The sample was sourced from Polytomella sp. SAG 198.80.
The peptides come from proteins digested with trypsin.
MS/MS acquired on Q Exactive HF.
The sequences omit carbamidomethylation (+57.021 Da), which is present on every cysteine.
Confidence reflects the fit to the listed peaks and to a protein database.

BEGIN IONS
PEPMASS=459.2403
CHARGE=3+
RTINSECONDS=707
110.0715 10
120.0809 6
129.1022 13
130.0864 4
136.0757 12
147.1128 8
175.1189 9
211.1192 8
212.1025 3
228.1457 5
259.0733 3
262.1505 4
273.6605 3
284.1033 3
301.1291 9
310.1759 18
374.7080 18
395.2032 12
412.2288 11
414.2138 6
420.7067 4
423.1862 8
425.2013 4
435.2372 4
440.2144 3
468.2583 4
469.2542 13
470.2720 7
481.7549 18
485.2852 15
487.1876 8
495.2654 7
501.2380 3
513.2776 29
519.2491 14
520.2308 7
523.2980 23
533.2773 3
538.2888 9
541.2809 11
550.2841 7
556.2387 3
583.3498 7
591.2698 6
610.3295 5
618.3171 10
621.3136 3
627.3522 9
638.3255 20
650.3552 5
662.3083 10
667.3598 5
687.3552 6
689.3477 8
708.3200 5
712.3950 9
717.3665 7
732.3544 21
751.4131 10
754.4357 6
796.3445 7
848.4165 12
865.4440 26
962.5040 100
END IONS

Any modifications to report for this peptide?
The answer is no.

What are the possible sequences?
IYHPNIDKYGR
How sure: high, 99%

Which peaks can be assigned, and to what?
y1 at 175.12 | y3 at 395.20 | y4 at 523.30 | y4²⁺ at 262.15 | y5 at 638.33 | y6 at 751.41 | y7 at 865.44 | y8 at 962.50 | y8²⁺ at 481.75 | y9²⁺ at 550.28 | b3 at 414.21 | y7-NH3 at 848.42 | y9-H2O²⁺ at 541.28 | int(PN) at 212.10 | int(YH) at 301.13 | int(PNID) at 440.21 | H immonium at 110.07 | Y immonium at 136.08

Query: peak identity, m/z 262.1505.
The peak at m/z 262.1505 is the ion y4²⁺, which here means the last 4 residues (KYGR), charge 2+.

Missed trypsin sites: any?
Missed cleavages: 1; C-terminal to K8.